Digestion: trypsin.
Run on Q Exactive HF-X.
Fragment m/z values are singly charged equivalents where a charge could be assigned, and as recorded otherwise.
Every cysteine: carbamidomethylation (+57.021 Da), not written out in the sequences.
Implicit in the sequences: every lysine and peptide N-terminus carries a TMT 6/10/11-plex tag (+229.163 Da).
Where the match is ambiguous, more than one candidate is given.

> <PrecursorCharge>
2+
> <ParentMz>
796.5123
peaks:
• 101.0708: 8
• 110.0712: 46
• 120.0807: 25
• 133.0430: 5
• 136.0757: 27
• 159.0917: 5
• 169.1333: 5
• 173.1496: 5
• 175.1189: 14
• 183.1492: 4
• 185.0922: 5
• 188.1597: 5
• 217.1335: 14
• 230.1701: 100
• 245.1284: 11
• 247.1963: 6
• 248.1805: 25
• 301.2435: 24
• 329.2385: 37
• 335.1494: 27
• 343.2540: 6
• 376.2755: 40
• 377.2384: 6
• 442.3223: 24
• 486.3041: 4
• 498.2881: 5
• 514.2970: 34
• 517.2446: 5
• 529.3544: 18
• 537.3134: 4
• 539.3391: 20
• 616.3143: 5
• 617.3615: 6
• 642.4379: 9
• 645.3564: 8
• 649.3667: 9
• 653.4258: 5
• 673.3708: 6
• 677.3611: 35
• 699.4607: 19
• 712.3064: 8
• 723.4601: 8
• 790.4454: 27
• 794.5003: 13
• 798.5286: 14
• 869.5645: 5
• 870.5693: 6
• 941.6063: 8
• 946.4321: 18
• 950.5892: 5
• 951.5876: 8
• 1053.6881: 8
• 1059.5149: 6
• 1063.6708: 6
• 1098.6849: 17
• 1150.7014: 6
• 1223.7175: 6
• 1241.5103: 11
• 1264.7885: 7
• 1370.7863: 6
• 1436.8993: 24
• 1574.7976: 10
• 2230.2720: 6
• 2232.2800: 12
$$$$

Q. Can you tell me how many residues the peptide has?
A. The peptide has 11 residues.

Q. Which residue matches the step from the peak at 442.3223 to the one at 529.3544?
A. Between the peaks lies a gap of 87.0321, matching serine (S), for which the residue mass is 87.0320.

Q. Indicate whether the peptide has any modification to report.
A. None to report.

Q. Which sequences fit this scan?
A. VLSLGVAALYK
P(correct): 99%

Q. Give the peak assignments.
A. {"cleaved tag": 230.17, "y1": 376.28, "b1": 329.24, "imm Y": 136.08, "a1": 301.24, "b2": 442.32, "y2": 539.34, "b5": 699.46, "b3": 529.35, "b6": 798.53, "y5": 794.50, "b4": 642.44, "y4": 723.46, "b9": 1053.69, "y8": 1063.67, "y9": 1150.70, "y7": 950.59, "b7": 869.56}

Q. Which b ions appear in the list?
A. b1, b2, b3, b4, b5, b6, b7 and b9.

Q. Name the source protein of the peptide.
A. Cytochrome c oxidase subunit 6C (COX6C, P09669), residues 28 to 38.

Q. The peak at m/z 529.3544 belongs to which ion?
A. The peak at m/z 529.3544 comes from b3, that is, the first 3 residues (VLS), charge 1+.